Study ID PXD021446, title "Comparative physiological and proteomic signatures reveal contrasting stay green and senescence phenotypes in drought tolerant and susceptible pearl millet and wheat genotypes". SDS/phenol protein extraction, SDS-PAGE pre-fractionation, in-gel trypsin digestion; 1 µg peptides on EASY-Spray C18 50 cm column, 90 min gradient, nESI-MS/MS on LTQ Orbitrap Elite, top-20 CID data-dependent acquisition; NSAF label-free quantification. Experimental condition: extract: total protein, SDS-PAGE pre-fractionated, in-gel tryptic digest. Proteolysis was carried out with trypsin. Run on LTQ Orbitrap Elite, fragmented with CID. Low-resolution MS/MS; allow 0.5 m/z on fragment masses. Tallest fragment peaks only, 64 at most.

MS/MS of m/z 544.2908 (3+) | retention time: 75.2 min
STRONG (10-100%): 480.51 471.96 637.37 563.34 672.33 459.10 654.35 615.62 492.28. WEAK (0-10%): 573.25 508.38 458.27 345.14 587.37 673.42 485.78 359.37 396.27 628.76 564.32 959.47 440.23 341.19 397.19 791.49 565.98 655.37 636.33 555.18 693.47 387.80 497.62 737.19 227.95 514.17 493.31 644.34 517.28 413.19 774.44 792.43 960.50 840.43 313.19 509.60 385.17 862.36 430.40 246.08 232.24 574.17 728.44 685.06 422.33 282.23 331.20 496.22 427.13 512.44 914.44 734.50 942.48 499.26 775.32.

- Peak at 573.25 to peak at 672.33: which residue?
  With a residue mass of 99.07, valine (V) matches the gap of 99.08.

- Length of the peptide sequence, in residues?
  Number of residues: 16.

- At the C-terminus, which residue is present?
  Arginine, written R.

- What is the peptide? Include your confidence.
  1. TGSIVDVPAGK[+43.0058]AM[+15.9949]LGR - 90%

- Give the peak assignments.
  - 232.24: y2
- 246.08: b3
- 341.19: b4-18
- 345.14: y3
- 458.27: b5
- 471.96: y9-17(2+)
- 480.51: y9(2+)
- 492.28: y4
- 493.31: y4 iso1
- 563.34: y5
- 564.32: y5 iso1
- 573.25: b6
- 574.17: b6 iso1
- 587.37: y11(2+)
- 654.35: b7-18
- 655.37: b7-18 iso1
- 672.33: b7
- 673.42: b7 iso1
- 693.47: y13(2+)
- 734.50: y6
- 774.44: y7-17
- 775.32: y7-17 iso1
- 791.49: y7
- 792.43: y7 iso1
- 840.43: b9
- 959.47: y9
- 960.50: y9 iso1

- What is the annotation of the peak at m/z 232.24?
  At m/z 232.24 the ion is y2, which denotes the last 2 residues (GR), charge 1+.

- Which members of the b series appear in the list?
  b3, b5, b6, b7 and b9.